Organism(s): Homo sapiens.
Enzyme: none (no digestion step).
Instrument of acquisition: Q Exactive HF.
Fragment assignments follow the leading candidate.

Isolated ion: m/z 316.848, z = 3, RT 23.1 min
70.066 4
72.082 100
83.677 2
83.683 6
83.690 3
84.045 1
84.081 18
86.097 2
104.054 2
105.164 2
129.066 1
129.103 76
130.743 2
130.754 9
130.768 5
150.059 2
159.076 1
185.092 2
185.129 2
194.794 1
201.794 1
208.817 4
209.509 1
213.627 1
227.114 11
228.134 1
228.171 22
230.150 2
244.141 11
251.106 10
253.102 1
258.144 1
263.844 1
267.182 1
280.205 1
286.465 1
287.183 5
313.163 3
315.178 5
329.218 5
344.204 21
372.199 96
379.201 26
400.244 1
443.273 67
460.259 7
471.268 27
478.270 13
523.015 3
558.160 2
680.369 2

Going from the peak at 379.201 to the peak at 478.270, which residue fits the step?
The gap comes to 99.069. The residue that fits is valine (V), residue mass 99.068.

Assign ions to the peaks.
150.059  y1
251.106  y2
379.201  y3
478.270  y4
244.141  b2
315.178  b3
372.199  b4
471.268  b5
400.244  b8^2
460.259  y4-H2O
227.114  b2-NH3
287.183  a3
344.204  a4
443.273  a5
129.066  AG internal
228.134  AGV internal
228.171  VK internal
230.150  KT internal
329.218  VKT internal
72.082  immonium V
84.081  immonium K-NH3
104.054  immonium M

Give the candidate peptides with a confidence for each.
1. SRAGVVKTM (99%)